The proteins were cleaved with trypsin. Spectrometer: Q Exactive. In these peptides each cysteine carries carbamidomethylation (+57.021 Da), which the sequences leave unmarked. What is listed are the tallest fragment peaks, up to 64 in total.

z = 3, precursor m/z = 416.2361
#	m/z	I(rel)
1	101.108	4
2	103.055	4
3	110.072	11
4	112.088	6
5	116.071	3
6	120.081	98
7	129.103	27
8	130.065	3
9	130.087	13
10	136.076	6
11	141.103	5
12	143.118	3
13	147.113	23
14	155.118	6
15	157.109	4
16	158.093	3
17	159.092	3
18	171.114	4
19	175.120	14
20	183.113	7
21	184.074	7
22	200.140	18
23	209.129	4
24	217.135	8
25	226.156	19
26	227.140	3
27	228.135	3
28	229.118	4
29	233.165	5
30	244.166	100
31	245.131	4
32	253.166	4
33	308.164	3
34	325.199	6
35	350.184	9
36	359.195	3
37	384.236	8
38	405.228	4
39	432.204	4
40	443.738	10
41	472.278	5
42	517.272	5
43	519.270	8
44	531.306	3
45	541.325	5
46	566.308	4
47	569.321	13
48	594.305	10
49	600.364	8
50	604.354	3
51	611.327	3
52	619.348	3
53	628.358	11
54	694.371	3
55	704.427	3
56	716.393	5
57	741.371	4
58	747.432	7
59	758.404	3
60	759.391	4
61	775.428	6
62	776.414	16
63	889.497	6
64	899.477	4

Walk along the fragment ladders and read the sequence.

A precursor at m/z 416.2361 with charge 3+ means a neutral mass of 1245.686 Da.

y series, C-terminal residue first, counted from water plus a proton (19.018):
y1 147.113: +128.095 = K
y2 244.166: +97.053 = P
y3 359.195: +115.029 = D
y4 472.278: +113.083 = L/I
y5 619.348: +147.070 = F
Between the last y ion and the whole peptide (MH+): 627.35 = an unread stretch

b ions read from the N-terminal end; the starting point is a proton (1.007):
b2 228.135: +227.128 = a gap, perhaps A + R, or L/I + N, or Q + V
b3 384.236: +156.101 = R
b5 628.358: +244.122 = a gap, perhaps F + P, or L/I + M
b6 775.428: +147.070 = F

Sequence with mass gaps: <227.128>R<244.122>FLDPK. I and L are not distinguished.

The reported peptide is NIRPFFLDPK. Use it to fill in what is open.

227.128: NI, 227.127 by calculation
244.122: PF, 244.121 by calculation
The peptide's calculated mass is 1245.687 Da.

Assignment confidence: 0.99
Explained peaks: 244.166 = y2; 120.081 = F immonium; 129.103 = y1-H2O; 147.113 = y1; 226.156 = y2-H2O; 200.140 = a2; 130.087 = y1-NH3; 628.358 = b5; 600.364 = a5; 217.135 = int PF-CO; 384.236 = b3; 747.432 = a6; 112.088 = R-NH3 immonium; 775.428 = b6; 472.278 = y4; 245.131 = int PF; 229.118 = int LD; 101.108 = K immonium; 611.327 = b5-NH3; 619.348 = y5; 227.140 = y2-NH3; 758.404 = b6-NH3; 359.195 = y3; 228.135 = b2